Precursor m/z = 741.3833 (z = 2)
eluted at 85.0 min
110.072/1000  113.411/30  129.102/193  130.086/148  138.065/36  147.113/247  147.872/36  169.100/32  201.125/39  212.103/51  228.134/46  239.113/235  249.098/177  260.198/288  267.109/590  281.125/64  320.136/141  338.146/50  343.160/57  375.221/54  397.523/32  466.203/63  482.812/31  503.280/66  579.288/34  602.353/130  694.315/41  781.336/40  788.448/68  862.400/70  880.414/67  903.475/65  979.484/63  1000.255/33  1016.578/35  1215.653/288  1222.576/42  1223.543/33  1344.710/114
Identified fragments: 147.113: y(1), 260.198: y(2), 375.221: y(3), 503.280: y(4), 602.353: y(5), 788.448: y(7), 903.475: y(8), 1016.578: y(9), 1215.653: y(11), 1344.710: y(12), 267.109: b(2), 338.146: b(3), 466.203: b(4), 579.288: b(5), 694.315: b(6), 781.336: b(7), 880.414: b(8), 979.484: b(9), 1222.576: b(11), 129.102: y(1)-H2O, 130.086: y(1)-NH3, 249.098: b(2)-H2O, 320.136: b(3)-H2O, 862.400: b(8)-H2O, 239.113: a(2), 228.134: internal-VQ, 343.160: internal-VQD, 110.072: imm(H)
Interpretation: HEAQLDSVVQDLK
Posterior probability: 0.99
Error: -0.1 ppm
Intensity explained: 91%
Bonds covered: 12 of 12
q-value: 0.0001
Source protein: Receptor expression-enhancing protein (REEP5, H0YRZ7)
Residues: 148-160
Measured neutral mass: 1480.752 Da
Residues the ladder does not order: none

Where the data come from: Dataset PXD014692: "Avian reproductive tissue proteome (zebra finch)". Material from Taeniopygia guttata was analysed. Experimental condition: run type: fraction series; extract: RIPA buffer protein extract, SDS-PAGE in-gel tryptic digest. Protease for the digest: trypsin. Instrument: Q Exactive; fragmentation: HCD.